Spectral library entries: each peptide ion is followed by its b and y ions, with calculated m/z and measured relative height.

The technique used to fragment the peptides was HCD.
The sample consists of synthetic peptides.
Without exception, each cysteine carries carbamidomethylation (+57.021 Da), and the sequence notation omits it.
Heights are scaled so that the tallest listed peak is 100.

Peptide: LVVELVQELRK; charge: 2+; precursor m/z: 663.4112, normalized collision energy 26
ion at 147.113, 5 "y1"
ion at 213.160, 48 "b2"
ion at 303.214, 8 "y2"
ion at 312.228, 15 "b3"
ion at 416.298, 11 "y3"
ion at 441.271, 23 "b4"
ion at 443.279, 5 "y7++"
ion at 507.801, 13 "y8++"
ion at 545.341, 11 "y4"
ion at 554.355, 21 "b5"
ion at 557.335, 100 "y9++"
ion at 590.358, 4 "b10++"
ion at 606.869, 15 "y10++"
ion at 653.423, 9 "b6"
ion at 673.399, 36 "y5"
ion at 772.468, 46 "y6"
ion at 885.552, 30 "y7"
ion at 910.524, 3 "b8"
ion at 1014.594, 38 "y8"
ion at 1113.663, 44 "y9"
ion at 1179.710, 6 "b10"

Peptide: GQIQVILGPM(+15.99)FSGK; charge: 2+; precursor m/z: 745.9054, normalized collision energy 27
ion at 147.113, 1 "y1"
ion at 186.087, 53 "b2"
ion at 204.134, 4 "y2"
ion at 291.166, 6 "y3"
ion at 299.171, 23 "b3"
ion at 426.718, 1 "y8++"
ion at 427.230, 11 "b4"
ion at 438.235, 4 "y4"
ion at 483.260, 1 "y9++"
ion at 526.298, 26 "b5"
ion at 532.794, 1 "y10++"
ion at 585.270, 1 "y5"
ion at 596.823, 2 "y11++"
ion at 639.382, 22 "b6"
ion at 653.365, 4 "y12++"
ion at 682.323, 24 "y6"
ion at 739.344, 100 "y7"
ion at 752.466, 15 "b7"
ion at 809.488, 5 "b8"
ion at 852.428, 50 "y8"
ion at 965.512, 54 "y9"
ion at 1053.576, 1 "b10"
ion at 1064.581, 30 "y10"
ion at 1192.639, 15 "y11"
ion at 1200.645, 1 "b11"
ion at 1287.677, 1 "b12"
ion at 1305.724, 5 "y12"

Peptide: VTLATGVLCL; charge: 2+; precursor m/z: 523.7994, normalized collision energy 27
ion at 132.102, 80 "y1"
ion at 201.123, 22 "b2"
ion at 292.133, 100 "y2"
ion at 405.217, 26 "y3"
ion at 543.314, 19 "b6"
ion at 642.382, 33 "b7"
ion at 755.466, 13 "b8"

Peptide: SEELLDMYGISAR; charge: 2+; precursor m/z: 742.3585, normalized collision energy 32
ion at 175.119, 14 "y1"
ion at 217.082, 76 "b2"
ion at 246.156, 4 "y2"
ion at 333.188, 25 "y3"
ion at 346.124, 83 "b3"
ion at 446.272, 7 "y4"
ion at 459.209, 26 "b4"
ion at 503.294, 40 "y5"
ion at 572.293, 4 "b5"
ion at 666.357, 41 "y6"
ion at 687.320, 3 "b6"
ion at 797.397, 51 "y7"
ion at 818.360, 1 "b7"
ion at 912.424, 100 "y8"
ion at 1025.508, 69 "y9"
ion at 1138.593, 24 "y10"
ion at 1267.635, 12 "y11"